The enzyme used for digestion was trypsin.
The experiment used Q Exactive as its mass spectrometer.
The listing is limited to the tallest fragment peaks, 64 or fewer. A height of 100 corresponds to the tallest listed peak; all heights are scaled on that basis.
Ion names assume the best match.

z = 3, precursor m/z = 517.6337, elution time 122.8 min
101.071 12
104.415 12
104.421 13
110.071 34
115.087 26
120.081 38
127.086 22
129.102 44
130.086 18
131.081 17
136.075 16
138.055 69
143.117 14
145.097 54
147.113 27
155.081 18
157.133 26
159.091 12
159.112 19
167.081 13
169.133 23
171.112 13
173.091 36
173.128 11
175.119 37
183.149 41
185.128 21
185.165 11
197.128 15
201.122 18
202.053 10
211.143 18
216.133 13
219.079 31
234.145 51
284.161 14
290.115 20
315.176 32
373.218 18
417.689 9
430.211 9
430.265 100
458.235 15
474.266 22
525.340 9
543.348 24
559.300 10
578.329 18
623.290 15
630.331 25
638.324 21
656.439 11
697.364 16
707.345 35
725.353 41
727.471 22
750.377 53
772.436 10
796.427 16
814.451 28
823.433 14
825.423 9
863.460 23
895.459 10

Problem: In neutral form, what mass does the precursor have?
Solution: Multiplying (m/z − 1.00728) by 3 gives a neutral mass of 1549.879 Da.

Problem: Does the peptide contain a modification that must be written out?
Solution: Negative.

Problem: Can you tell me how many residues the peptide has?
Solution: Peptide length = 15 residues.

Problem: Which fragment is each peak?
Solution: y_1 +K at 147.113, y_2 +S at 234.145, y_4 +PV at 430.265, y_5 +L at 543.348, y_6 +L at 656.439, y_7 +A at 727.471, b_3 +SAR at 315.176, b_6 +PPE at 638.324, b_7 +S at 725.353, b_9 +VA at 895.459, y_1-H2O at 129.102, y_1-NH3 at 130.086, y_2-H2O at 216.133, y_5-H2O at 525.340, b_7-H2O at 707.345, a_2 at 131.081, a_7 at 697.364, internal PVS at 284.161

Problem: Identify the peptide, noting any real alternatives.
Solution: {"SARPPESVALLPVSK": "very high, 99%"}

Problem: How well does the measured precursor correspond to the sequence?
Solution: Theory gives m/z 517.6349; the error is then -2.3 ppm.